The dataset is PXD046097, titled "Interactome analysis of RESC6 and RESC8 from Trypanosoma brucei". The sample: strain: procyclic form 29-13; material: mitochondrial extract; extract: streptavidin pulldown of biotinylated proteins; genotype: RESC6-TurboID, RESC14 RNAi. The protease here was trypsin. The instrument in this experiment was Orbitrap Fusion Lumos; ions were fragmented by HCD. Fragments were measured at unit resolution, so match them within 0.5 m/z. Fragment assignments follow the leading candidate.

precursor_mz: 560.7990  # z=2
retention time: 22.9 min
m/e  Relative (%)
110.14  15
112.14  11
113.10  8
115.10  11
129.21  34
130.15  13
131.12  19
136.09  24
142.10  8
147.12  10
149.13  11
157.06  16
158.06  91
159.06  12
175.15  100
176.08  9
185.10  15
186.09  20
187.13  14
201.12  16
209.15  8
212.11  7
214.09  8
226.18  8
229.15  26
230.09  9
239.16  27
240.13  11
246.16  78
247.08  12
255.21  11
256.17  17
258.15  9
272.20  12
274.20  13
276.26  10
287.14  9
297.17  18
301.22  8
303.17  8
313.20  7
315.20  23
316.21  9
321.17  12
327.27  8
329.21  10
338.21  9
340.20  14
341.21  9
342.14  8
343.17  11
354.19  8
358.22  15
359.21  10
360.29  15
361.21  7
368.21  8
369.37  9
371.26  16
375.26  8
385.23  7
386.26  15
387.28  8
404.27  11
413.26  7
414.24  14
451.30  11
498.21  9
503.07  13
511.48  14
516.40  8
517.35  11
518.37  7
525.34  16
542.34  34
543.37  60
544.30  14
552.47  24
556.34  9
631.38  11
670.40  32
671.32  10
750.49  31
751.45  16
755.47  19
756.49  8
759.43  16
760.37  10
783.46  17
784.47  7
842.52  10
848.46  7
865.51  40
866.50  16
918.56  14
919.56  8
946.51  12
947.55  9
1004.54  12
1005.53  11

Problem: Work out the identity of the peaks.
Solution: 136.09 = immonium Y; 175.15 = y(1); 239.16 = b(2)-NH3; 256.17 = b(2); 321.17 = y(2)-NH3; 338.21 = y(2); 343.17 = a(3); 354.19 = b(3)-NH3; 371.26 = b(3); 451.30 = y(3); 511.48 = y(8)++; 556.34 = b(5); 670.40 = b(6); 671.32 = b(6) isotope; 750.49 = y(6); 751.45 = y(6) isotope; 783.46 = b(7); 784.47 = b(7) isotope; 848.46 = y(7)-NH3; 865.51 = y(7); 866.50 = y(7) isotope; 946.51 = b(8); 947.55 = b(8) isotope; 1004.54 = y(8)-NH3

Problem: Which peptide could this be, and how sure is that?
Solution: {"VRDGQNLYR": "high"}

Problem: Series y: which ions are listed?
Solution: y1, y2, y3, y6, y7 and y8.